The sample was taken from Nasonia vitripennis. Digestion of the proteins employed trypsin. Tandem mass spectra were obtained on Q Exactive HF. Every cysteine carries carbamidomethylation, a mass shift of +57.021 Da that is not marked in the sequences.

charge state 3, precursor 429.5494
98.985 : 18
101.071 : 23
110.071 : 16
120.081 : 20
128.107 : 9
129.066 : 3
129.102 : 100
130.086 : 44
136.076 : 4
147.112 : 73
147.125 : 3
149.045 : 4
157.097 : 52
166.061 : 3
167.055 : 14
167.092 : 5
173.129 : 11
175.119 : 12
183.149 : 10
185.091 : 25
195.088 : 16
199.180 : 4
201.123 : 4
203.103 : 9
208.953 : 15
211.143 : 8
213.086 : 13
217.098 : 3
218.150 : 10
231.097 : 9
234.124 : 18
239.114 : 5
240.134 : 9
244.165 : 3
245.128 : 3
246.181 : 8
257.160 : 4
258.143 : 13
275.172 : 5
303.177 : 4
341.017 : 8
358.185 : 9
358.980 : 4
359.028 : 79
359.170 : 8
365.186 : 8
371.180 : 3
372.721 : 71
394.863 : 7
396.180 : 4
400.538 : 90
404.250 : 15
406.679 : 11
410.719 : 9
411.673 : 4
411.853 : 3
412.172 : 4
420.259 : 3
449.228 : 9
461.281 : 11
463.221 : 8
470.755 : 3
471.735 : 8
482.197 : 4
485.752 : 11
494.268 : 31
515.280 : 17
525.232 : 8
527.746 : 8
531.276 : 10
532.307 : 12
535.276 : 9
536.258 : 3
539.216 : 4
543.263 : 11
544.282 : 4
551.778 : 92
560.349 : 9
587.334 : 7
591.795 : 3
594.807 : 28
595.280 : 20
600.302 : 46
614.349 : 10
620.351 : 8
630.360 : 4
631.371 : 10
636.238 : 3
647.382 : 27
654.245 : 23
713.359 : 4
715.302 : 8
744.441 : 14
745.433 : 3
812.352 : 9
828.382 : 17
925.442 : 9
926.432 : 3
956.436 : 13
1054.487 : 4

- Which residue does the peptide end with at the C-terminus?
  That is lysine (K).

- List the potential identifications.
  SPDQARDELQK (0.98)

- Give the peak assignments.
  - 101.071: imm Q
- 129.102: y1-H2O
- 130.086: y1-NH3
- 147.112: y1
- 157.097: a2
- 185.091: b2
- 257.160: y2-H2O
- 258.143: y2-NH3
- 275.172: y2
- 400.538: y10+++
- 485.752: y8-NH3++
- 494.268: y8++
- 543.263: y9-NH3++
- 551.778: y9++
- 591.795: y10-NH3++
- 600.302: y10++